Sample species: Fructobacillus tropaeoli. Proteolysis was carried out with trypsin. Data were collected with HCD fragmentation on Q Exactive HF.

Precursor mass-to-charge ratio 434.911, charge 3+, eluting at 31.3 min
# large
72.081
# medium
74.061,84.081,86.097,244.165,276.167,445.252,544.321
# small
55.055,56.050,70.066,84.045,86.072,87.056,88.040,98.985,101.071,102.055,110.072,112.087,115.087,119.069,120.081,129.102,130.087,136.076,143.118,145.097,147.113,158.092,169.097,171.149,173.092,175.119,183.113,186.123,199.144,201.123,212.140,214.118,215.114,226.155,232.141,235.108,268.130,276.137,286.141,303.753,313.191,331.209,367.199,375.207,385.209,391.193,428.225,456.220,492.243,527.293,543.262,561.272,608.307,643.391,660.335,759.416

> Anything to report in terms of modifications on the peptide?
Yes, the peptide has oxidation on M1.

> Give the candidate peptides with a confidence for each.
M(ox)KPSTVVVNVGR
Confidence: near certain

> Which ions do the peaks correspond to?
- Imm-P, 70.066
- Imm-V, 72.081
- Imm-T, 74.061
- Imm-K-NH3, 84.081
- Imm-N, 87.056
- Imm-R-NH3, 112.087
- y1-NH3, 158.092
- int VV-CO, 171.149
- y1, 175.119
- int TV-H2O, 183.113
- int VN-CO, 186.123
- int VV, 199.144
- int TV, 201.123
- b2-CH4SO, 212.140
- int VN, 214.118
- y2-NH3, 215.114
- int KP, 226.155
- y2, 232.141
- int PST-H2O, 268.130
- b2, 276.137
- int PST, 286.141
- y3, 331.209
- int PSTV, 385.209
- y4-NH3, 428.225
- y4, 445.252
- y5-NH3, 527.293
- b5-H2O, 543.262
- y5, 544.321
- b5, 561.272
- y6, 643.391
- b6, 660.335
- b7, 759.416

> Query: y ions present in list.
y1, y2, y3, y4, y5 and y6.

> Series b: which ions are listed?
b2, b5, b6 and b7.

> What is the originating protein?
Phosphoglycerate dehydrogenase or related dehydrogenase (SerA) (R53137_KAKDMLNK_01064, A0ABM9MX46), residues 216 to 227 (shared; other genes: 1).

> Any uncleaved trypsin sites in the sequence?
Missed cleavages: none.